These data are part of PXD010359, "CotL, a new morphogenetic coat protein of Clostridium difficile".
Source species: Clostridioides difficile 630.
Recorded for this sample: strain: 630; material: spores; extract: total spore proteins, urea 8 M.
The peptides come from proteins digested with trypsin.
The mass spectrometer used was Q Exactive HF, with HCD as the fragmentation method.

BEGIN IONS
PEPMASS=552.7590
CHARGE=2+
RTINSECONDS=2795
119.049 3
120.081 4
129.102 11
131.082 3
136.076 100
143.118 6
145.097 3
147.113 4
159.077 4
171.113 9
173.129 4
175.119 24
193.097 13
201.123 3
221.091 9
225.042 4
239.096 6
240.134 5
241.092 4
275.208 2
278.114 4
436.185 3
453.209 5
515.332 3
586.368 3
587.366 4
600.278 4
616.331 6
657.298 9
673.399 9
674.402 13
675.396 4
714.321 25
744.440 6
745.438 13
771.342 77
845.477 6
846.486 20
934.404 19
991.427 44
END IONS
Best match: LGYGGGFYDR
Match confidence: 99%
Elemental formula: C51H69N13O15; Calculated monoisotopic mass: 1103.5036 Da; Mass error: -0.1 ppm; Cleavages seen: 8 of 9; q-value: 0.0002; Precursor neutral mass: 1103.503 Da; Residues whose order the peaks leave open: Y8-D9
Peak assignments:
imm. Y: 136.076
y7+: 771.342
y9+: 991.427
y6+: 714.321
y1+: 175.119
y8+: 934.404
int(GY-CO): 193.097
int(GY): 221.091
y5+: 657.298
b2+: 171.113
a2+: 143.118
y3+: 453.209
y4+: 600.278
imm. F: 120.081
int(GYG): 278.114
y3-NH3+: 436.185
Probable co-eluting peptide: GTVTASALNIR/2 at m/z 551.81, with b2+ 159.077, y4+ 515.332, y5+ 586.368, y6+ 673.399, y7+ 744.440